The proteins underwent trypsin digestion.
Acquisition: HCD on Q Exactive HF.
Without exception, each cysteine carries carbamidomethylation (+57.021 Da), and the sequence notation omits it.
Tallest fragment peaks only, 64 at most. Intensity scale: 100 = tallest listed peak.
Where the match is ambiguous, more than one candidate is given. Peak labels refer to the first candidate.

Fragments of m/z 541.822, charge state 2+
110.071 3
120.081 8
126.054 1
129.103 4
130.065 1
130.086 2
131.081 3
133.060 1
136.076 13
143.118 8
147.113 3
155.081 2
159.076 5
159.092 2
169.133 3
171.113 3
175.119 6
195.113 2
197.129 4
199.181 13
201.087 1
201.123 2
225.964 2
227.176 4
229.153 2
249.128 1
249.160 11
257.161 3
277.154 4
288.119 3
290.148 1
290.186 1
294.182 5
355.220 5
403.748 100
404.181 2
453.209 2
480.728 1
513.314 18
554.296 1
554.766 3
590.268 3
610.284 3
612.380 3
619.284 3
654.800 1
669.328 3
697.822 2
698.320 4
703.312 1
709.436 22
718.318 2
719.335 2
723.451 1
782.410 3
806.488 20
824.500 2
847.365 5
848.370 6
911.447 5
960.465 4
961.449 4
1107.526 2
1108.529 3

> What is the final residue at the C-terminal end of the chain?
R, that is, arginine.

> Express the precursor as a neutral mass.
First m/z − 1.00728, then × 2: 1081.629 Da.

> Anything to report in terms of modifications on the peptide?
No reportable modification.

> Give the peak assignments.
175.119 → y1 +R
513.314 → y5
257.161 → y5 2+
612.380 → y6 +V
709.436 → y7 +P
355.220 → y7 2+
806.488 → y8 +P
403.748 → y8 2+
277.154 → b2 +LY
249.160 → a2
143.118 → internal GI-CO
155.081 → internal PG
169.133 → internal PV-CO
171.113 → internal GI
195.113 → internal PP
197.129 → internal PV
294.182 → internal PPV
136.076 → imm. Y

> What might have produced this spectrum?
LYPPVPGIAR [high, 99%]

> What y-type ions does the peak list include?
y1, y5, y6, y7 and y8.